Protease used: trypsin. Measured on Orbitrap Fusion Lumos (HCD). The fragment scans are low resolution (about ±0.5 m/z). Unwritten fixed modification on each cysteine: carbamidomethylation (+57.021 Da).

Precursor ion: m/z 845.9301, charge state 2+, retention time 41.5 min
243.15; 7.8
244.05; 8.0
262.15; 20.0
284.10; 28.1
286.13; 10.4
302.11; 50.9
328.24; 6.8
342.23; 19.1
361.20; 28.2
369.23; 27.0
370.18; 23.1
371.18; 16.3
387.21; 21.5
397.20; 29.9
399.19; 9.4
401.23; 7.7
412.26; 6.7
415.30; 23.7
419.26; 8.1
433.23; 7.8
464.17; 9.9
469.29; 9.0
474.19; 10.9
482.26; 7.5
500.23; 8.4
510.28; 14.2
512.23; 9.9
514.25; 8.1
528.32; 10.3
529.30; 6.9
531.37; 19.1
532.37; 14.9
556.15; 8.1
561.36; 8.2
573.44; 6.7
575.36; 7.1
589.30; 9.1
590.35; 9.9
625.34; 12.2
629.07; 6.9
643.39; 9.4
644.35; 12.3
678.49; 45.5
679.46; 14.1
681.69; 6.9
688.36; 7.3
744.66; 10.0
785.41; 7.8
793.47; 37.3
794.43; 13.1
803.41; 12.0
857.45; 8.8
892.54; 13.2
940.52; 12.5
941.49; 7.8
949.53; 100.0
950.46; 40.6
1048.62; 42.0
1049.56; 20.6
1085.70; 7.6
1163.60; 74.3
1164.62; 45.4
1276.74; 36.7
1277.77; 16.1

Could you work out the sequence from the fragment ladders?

The precursor m/z of 845.9301 at charge 2+ translates to a neutral mass of 1689.846 Da.

y ions, from the C-terminus, starting at water plus a proton (19.018):
y2 262.15: +243.13 = tentatively D + K/Q, or E + N, or G + W, or R + S, order unknown
y3 361.20: +99.05 = V
y4 474.19: +112.99 = L/I
y5 531.37: +57.18 = G
y6 678.49: +147.12 = F
y7 793.47: +114.98 = D
y8 892.54: +99.07 = V
y9 949.53: +56.99 = G
y10 1048.62: +99.09 = V
y11 1163.60: +114.98 = D
y12 1276.74: +113.14 = L/I
The last y ion falls 414.11 short of MH+, which corresponds to a gap, not read here

Beginning at a proton (1.007), read the b ions from the N-terminus:
b(n) 302.11: +301.10 = tentatively D + W, order unknown
b(n) 415.30: +113.19 = L/I
b(n) 528.32: +113.02 = L/I
b(n) 643.39: +115.07 = D

Putting the steps together: [gap 301.10]LLDVGVDFGLV[gap 243.13]. This is not a full sequence. Read L as L or I.

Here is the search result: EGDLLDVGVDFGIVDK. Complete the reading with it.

Gap 301.10 -> EGD (301.091)
Gap 243.13 -> DK (243.122)
Calculated mass 1689.846 Da; observed 1689.846 Da.

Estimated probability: 99%
Labelled peaks:
| m/z | ion |
|---|---|
| 949.53 | y9 |
| 1163.60 | y11 |
| 302.11 | b3 |
| 678.49 | y6 |
| 1164.62 | y11 isotope |
| 1048.62 | y10 |
| 950.46 | y9 isotope |
| 793.47 | y7 |
| 1276.74 | y12 |
| 397.20 | b4-H2O |
| 361.20 | y3 |
| 284.10 | b3-H2O |
| 415.30 | b4 |
| 387.21 | a4 |
| 1049.56 | y10 isotope |
| 262.15 | y2 |
| 531.37 | y5 |
| 1277.77 | y12 isotope |
| 510.28 | b5-H2O |
| 679.46 | y6 isotope |
| 892.54 | y8 |
| 794.43 | y7 isotope |
| 625.34 | b6-H2O |
| 474.19 | y4 |
| 528.32 | b5 |
| 643.39 | b6 |
| 500.23 | a5 |
| 514.25 | y5-NH3 |
| 244.05 | y2-H2O |
| 573.44 | y11-H2O^2 |